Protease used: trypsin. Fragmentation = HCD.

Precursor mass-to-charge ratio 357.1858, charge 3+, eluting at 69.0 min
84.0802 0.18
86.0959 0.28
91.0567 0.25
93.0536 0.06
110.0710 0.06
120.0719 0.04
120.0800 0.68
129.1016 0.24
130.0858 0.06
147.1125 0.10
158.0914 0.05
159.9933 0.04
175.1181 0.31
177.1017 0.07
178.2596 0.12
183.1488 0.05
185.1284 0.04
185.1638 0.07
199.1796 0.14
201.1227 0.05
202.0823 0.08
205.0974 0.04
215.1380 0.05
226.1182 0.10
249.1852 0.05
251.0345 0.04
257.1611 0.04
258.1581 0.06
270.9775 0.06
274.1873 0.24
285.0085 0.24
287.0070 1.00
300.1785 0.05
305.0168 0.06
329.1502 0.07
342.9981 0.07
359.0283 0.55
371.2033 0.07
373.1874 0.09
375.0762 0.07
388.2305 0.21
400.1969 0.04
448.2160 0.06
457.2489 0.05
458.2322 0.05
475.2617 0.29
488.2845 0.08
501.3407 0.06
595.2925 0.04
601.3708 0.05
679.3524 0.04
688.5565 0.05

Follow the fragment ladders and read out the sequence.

Precursor m/z = 357.1858, charge = 3+, neutral mass = 1068.536 Da.

y-ion ladder, read starting at the C-terminus, from H2O plus a proton (19.018):
y1 175.1181: +156.1003 = R
y2 274.1873: +99.0692 = V
y3 388.2305: +114.0432 = N
y4 475.2617: +87.0312 = S
y6 679.3524: +204.0907 = a gap consistent with F + G
MH+ minus the last y ion: 390.19 = unidentified residues

b ions, from the N-terminus, starting at a proton (1.007):
b? 448.2160: +447.2087 = unidentified residues
b? 595.2925: +147.0765 = F

b 448.2160 plus y 679.3524 differs from the neutral mass plus two protons by 57.02 = G

Putting the steps together: [390.19 Da]GFSNVR. This is not a full sequence.

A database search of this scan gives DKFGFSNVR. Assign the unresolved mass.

390.19 = DKF (calculated 390.190)
Total: 1068.535 Da calculated, 1068.536 Da from the precursor.

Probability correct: 99%
Peak labels: 84.0802 [imm(K-NH3)] | 120.0800 [imm(F)] | 158.0914 [y1-NH3] | 175.1181 [y1] | 226.1182 [b2-H2O] | 257.1611 [y2-NH3] | 274.1873 [y2] | 371.2033 [y3-NH3] | 373.1874 [b3-H2O] | 388.2305 [y3] | 448.2160 [b4] | 457.2489 [y4-H2O] | 458.2322 [y4-NH3] | 475.2617 [y4] | 595.2925 [b5] | 679.3524 [y6]